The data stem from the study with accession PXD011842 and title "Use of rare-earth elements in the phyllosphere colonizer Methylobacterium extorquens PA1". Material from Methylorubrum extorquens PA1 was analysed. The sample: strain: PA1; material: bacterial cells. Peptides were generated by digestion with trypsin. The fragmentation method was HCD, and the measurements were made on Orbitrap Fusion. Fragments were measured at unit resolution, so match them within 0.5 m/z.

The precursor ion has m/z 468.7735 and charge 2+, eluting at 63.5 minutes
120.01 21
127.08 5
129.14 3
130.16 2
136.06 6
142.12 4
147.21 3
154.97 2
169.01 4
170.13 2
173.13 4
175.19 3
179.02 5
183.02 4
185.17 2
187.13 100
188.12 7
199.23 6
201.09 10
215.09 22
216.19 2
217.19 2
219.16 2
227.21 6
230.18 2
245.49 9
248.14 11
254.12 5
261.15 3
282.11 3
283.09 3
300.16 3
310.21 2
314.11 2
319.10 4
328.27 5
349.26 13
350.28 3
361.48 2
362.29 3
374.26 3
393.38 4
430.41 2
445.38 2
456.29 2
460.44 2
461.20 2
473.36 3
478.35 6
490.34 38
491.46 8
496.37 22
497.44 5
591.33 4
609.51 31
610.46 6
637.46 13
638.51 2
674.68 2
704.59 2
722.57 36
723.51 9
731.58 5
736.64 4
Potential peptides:
  DVILFTTK, 99%
Modifications: none; Elemental formula: C44H73N9O13; Calculated monoisotopic mass: 935.5328 Da; Error: -0.4 ppm; Bonds covered: 6 of 7; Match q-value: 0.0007; Source protein: Protein meaA (KEC54_01200, A0AAX3WFR7); Position in protein: 155-162; Species: Methylorubrum extorquens; Observed mass: 935.532 Da
Annotated peaks:
- 147.21: y1
- 248.14: y2
- 349.26: y3
- 496.37: y4
- 609.51: y5
- 722.57: y6
- 215.09: b2
- 328.27: b3
- 129.14: y1-H2O
- 478.35: y4-H2O
- 591.33: y5-H2O
- 704.59: y6-H2O
- 187.13: a2
- 120.01: imm. F
- 350.28: y3 M+1
- 497.44: y4 M+1
- 610.46: y5 M+1
- 723.51: y6 M+1